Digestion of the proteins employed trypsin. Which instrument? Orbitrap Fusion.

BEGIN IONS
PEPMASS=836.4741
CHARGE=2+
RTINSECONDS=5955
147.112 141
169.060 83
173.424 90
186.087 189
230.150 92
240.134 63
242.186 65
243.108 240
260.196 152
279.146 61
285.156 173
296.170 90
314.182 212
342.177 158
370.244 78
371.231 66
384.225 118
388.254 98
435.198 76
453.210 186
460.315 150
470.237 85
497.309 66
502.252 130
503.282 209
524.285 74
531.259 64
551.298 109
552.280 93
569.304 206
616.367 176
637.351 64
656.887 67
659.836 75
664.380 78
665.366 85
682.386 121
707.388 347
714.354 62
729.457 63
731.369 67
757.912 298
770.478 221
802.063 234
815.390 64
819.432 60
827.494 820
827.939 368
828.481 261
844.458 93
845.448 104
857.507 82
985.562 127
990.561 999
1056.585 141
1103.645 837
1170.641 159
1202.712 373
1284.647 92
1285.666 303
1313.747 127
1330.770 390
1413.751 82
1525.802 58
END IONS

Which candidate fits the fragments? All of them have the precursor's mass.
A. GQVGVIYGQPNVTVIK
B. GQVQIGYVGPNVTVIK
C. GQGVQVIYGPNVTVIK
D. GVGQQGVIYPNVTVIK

Candidate C. The b and y ion matches total 9 for A, 8 for B, 16 for C and 8 for D.

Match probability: 99%
Peak annotations:
ion	m/z
y1	147.112
b2-NH3	169.060
b2	186.087
y2-H2O	242.186
b3	243.108
y2	260.196
internal QGV	285.156
a4	314.182
b4	342.177
internal GVQV	384.225
b5-NH3	453.210
y4	460.315
b5	470.237
b6-H2O	551.298
b6-NH3	552.280
b6	569.304
y12-H2O^2+	656.887
b7-H2O	664.380
b7-NH3	665.366
b7	682.386
y7	770.478
y8	827.494
b8	845.448
y9	990.561
y10	1103.645
y11	1202.712
y12-NH3	1313.747
y12	1330.770